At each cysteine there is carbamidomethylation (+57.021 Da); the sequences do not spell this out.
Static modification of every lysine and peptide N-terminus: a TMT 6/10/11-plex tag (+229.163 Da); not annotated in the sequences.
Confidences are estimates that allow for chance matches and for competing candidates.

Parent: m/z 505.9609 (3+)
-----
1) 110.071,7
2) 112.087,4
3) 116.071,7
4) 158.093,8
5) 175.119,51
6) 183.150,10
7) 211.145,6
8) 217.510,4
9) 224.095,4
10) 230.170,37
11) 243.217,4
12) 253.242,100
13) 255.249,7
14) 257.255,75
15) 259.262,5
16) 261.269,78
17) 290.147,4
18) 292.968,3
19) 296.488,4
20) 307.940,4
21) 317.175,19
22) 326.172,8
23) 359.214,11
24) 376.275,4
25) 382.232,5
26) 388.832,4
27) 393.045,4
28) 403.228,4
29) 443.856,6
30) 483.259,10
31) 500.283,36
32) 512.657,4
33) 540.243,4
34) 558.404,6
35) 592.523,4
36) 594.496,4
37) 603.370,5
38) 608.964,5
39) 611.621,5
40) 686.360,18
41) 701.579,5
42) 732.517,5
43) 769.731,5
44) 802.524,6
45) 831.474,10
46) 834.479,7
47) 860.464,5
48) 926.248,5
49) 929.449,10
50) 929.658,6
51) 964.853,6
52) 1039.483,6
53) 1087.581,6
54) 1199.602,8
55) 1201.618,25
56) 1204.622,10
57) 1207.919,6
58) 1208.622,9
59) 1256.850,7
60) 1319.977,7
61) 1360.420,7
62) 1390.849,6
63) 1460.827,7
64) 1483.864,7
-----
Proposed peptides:
#1 KNEWPLDR | confident, 99%
Modified residues: only the fixed ones; Mass error: -0.2 ppm; Measured neutral mass: 1514.861 Da; Residues whose order the peaks leave open: N2-E3
Peak assignments:
175.119 y1
290.147 y2
403.228 y3
500.283 y4
686.360 y5
929.449 y7
158.093 y1-NH3
483.259 y4-NH3
802.524 a3
112.087 immonium R-NH3
230.170 cleaved tag

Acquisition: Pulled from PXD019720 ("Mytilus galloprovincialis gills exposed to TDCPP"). Organism(s): Mytilus galloprovincialis. Sample details: run type: fraction series; material: gills; mixed conditions: control, solvent control (acetone) and TDCPP 10 µg/L at 7 and 28 days; extract: high pH reversed-phase peptide fraction; fraction: fraction 5. Proteins were digested with trypsin. Mass spectrometer used: LTQ Orbitrap Elite.